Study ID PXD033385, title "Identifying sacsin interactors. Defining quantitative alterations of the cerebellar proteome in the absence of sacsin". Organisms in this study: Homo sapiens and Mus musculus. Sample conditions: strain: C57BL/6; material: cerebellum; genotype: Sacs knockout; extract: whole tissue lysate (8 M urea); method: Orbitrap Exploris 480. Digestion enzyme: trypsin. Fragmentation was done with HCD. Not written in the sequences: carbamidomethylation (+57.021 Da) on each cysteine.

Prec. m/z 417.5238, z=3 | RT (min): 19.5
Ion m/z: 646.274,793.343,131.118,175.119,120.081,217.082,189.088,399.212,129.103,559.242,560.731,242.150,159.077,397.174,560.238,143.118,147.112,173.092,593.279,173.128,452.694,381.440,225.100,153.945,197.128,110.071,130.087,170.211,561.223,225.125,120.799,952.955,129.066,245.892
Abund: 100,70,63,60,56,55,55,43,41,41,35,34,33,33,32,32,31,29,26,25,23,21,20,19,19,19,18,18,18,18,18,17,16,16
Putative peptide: LQSEFSCSHR - 99%
PTMs: only the fixed ones
Molecular formula: C51H79N17O18S
Intensity explained: 60%
Backbone bonds with an ion: 6 of 9
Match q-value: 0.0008
Protein match: A-kinase anchor protein SPHKAP (Sphkap, Q6NSW3)
Protein positions: 792-801
Species: Mus musculus
Fragment assignments: 646.274 y5, 793.343 y6, 175.119 y1, 120.081 immonium F, 217.082 int(SE), 189.088 int(SE-CO), 399.212 y3, 559.242 y4, 560.731 y9-NH3++, 242.150 b2, 397.174 y6++, 560.238 y9-H2O++, 452.694 y7-H2O++, 225.100 int(SH), 110.071 immonium H, 225.125 b2-NH3